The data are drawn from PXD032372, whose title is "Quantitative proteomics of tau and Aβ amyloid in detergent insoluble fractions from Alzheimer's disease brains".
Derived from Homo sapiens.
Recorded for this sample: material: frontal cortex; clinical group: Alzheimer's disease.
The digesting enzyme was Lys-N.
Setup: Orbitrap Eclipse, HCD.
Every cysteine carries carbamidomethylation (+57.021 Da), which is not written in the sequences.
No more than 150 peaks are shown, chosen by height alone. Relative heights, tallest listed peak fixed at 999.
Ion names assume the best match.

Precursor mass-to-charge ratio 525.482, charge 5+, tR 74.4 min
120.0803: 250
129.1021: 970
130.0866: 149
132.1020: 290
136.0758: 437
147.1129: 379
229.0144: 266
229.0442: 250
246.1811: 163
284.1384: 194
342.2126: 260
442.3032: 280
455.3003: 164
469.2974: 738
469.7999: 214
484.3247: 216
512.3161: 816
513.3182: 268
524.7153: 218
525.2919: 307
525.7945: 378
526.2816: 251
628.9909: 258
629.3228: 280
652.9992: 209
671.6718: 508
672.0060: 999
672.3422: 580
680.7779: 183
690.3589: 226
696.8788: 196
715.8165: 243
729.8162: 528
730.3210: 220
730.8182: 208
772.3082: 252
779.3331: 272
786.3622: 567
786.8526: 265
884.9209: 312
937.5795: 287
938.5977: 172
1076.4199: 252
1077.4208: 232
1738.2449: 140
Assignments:
| m/z | ion |
|---|---|
| 672.0060 | y17^3+ M+1 |
| 129.1021 | y1-18 |
| 512.3161 | b5 |
| 469.2974 | y8^2+ |
| 672.3422 | y17^3+ M+2 |
| 671.6718 | y17^3+ |
| 136.0758 | Imm-Y |
| 147.1129 | y1 |
| 937.5795 | y8 |
| 442.3032 | y4 |
| 629.3228 | y15^3+ M+1 |
| 513.3182 | b5 M+1 |
| 342.2126 | b3 |
| 628.9909 | y15^3+ |
| 484.3247 | a5 |
| 469.7999 | y8^2+ M+1 |
| 455.3003 | b4 |
| 246.1811 | y2 |
| 130.0866 | y1-17 |
Top hit: KVNLGVGAYRTDDCHPWVLPVVK (prob. 90%)
Elemental formula: C119H187N33O32S
Matched intensity: 54%
Cleavages seen: 9 of 22